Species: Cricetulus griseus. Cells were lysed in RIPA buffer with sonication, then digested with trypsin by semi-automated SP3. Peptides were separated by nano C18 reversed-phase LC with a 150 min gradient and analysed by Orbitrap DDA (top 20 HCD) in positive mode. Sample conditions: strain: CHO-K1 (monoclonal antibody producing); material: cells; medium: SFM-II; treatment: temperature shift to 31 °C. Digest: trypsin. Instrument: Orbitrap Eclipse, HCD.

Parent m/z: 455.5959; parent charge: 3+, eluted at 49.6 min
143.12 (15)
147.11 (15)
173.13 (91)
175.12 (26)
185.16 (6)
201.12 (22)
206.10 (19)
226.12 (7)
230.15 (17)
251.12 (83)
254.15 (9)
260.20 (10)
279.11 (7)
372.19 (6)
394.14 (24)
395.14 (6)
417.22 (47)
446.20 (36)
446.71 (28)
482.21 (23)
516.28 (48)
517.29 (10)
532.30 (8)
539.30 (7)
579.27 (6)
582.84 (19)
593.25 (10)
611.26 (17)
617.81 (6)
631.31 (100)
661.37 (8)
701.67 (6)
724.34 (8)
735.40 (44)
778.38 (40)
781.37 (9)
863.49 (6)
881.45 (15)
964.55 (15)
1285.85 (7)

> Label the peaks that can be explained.
a2 (173.13), y7 (735.40), b2 (201.12), y11++ (582.84), y1 (147.11), y9 (964.55), y10++ (532.30), y8 (863.49)

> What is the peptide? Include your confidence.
{"TVTVTKPTGVSFK": "firm, 99%"}
Another precursor seems to contribute: MFDVGGQR, charge 2, m/z 455.21; its peaks: y1 (175.12), b2 (279.11), b3 (394.14), y4 (417.22), y5 (516.28), y6 (631.31), y7 (778.38)